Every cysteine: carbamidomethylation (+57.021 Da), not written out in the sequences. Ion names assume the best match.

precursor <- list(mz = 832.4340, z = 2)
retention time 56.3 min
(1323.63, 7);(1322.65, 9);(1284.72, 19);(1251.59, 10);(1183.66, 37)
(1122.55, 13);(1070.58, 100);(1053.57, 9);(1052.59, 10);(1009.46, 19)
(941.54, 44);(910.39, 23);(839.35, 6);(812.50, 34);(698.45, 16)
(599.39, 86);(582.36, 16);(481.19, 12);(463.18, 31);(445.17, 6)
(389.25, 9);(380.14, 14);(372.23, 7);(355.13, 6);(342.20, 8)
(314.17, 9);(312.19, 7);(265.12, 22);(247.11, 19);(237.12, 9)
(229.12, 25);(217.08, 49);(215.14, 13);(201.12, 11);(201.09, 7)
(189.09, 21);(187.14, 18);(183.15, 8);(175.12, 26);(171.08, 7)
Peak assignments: 175.12 (y1); 389.25 (y3); 599.39 (y5); 698.45 (y6); 812.50 (y7); 941.54 (y8); 1070.58 (y9); 1183.66 (y10); 1284.72 (y11); 217.08 (b2); 380.14 (b3); 481.19 (b4); 372.23 (y3-17); 582.36 (y5-17); 463.18 (b4-18); 189.09 (a2); 187.14 (internal-TI-28); 215.14 (internal-TI); 237.12 (internal-YT-28); 247.11 (internal-YT-18); 265.12 (internal-YT); 312.19 (internal-PIT)
Proposed sequence: SEYTIEENVPITLR, 99%
Modified residues: none
Formula: C73H118N18O26
Monoisotopic mass: 1662.8465 Da
Mass error: +4.2 ppm
Bonds covered: 10 of 13
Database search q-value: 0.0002
Measured neutral mass: 1662.853 Da
Order not shown by the fragments: S1-E2, P10-I11, T12-L13

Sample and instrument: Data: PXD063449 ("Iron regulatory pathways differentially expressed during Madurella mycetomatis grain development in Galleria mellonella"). Sample: Madurella mycetomatis. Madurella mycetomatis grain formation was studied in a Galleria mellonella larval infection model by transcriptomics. Digested with trypsin. These are HCD spectra acquired on Q Exactive.